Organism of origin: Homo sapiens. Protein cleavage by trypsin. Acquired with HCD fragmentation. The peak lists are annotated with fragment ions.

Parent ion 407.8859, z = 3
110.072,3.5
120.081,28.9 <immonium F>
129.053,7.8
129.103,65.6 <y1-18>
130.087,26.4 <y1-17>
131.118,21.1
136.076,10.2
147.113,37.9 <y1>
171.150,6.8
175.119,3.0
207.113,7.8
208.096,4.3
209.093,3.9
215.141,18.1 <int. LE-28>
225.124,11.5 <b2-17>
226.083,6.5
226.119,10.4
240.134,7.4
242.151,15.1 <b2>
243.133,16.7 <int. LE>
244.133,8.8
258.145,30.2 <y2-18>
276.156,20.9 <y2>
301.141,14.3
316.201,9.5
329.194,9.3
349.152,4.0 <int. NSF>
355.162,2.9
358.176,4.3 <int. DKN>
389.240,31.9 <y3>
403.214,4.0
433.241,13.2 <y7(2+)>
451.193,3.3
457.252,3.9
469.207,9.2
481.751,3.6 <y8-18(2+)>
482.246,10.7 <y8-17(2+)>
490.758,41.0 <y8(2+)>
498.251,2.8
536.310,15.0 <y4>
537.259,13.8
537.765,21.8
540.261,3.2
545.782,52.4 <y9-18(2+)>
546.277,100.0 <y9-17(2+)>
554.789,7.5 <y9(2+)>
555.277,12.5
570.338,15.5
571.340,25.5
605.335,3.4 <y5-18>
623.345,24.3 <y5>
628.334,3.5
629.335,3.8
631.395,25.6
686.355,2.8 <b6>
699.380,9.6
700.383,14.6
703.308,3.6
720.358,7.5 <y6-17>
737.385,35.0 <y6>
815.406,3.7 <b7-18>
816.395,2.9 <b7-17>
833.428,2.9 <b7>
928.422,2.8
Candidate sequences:
- LQDKNSFLEK (very likely)
Modified residues: none
Elemental formula: C54H88N14O18
Share of listed intensity explained: 67%
Protein: Angiopoietin-2 (ANGPT2, O15123)
Precursor neutral mass: 1220.636 Da